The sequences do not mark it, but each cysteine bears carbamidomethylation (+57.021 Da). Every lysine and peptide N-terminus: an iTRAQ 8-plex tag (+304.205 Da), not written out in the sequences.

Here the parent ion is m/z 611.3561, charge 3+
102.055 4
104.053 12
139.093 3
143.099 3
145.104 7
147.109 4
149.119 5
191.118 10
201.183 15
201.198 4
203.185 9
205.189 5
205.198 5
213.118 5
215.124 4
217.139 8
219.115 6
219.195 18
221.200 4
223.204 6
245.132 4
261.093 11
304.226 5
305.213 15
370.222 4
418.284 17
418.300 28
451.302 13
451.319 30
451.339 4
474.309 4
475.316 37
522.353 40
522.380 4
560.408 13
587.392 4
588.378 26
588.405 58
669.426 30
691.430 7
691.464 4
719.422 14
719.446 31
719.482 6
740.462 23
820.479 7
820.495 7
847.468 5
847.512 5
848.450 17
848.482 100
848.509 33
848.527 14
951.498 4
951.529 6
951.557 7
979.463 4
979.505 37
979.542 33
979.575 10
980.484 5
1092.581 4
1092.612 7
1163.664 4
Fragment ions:
- 451.32: y1
- 522.35: y2
- 669.43: y3
- 740.46: y4
- 418.30: b1
- 475.32: b2
- 588.41: b3
- 719.45: b4
- 848.48: b5
- 979.54: b6
- 1092.61: b7
- 1163.66: b8
- 560.41: a3
- 820.50: a5
- 951.53: a6
- 191.12: internal-AF-28
- 217.14: internal-LM-28
- 219.12: internal-AF
- 245.13: internal-LM
- 261.09: internal-ME
- 102.06: imm(E)
- 104.05: imm(M)
- 305.21: whole tag
Potential peptides:
  LGLMEMIAFAK	99%
Intensity explained: 59%
Bonds covered: 10 of 10
From protein: Glycerol-3-phosphate dehydrogenase [NAD(+)] (GPD1L, A0ABI7WYZ4)
Residues whose order the peaks leave open: none

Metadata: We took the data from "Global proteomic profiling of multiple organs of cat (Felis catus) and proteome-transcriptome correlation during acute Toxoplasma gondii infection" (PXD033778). Organism(s): Felis catus. Recorded for this sample: time: 7 days post-infection. The digesting enzyme was trypsin. The peptides were measured on TripleTOF 5600.